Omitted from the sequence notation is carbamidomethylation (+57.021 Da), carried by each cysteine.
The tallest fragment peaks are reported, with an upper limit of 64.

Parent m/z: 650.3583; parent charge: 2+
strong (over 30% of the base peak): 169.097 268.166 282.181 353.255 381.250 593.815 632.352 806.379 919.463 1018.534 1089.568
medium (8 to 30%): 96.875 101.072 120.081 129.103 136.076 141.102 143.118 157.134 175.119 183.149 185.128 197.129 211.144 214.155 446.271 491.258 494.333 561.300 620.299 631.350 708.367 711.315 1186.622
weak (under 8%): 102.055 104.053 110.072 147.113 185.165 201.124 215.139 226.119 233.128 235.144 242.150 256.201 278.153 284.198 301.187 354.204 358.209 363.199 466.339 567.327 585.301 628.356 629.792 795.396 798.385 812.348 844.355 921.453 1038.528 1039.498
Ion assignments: 101.072 -> imm. Q, 102.055 -> imm. E, 141.102 -> internal PA-CO, 169.097 -> internal PA, 175.119 -> y1, 183.149 -> a2, 211.144 -> b2, 268.166 -> internal PAV, 282.181 -> b3, 284.198 -> internal AVI, 353.255 -> a4, 363.199 -> y3, 381.250 -> b4, 466.339 -> a5, 491.258 -> y4, 494.333 -> b5, 567.327 -> internal PAVIW, 585.301 -> y10-NH3^2, 593.815 -> y10^2, 620.299 -> y5, 806.379 -> y6, 919.463 -> y7, 1018.534 -> y8, 1089.568 -> y9, 1186.622 -> y10
Suggested sequence: IPAVIWEQSTR (prob. 0.99)
Mods: none; Precursor error: +2.9 ppm; Share of listed intensity explained: 67%; Cleavages seen: 9 of 10; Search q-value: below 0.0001; Neutral mass: 1298.702 Da

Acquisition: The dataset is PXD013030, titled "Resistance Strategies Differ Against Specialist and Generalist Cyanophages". Sample details: organism: Synechococcus; treatment: cyanophage infection. Enzyme: trypsin. Note that the data were acquired on Q Exactive with HCD fragmentation.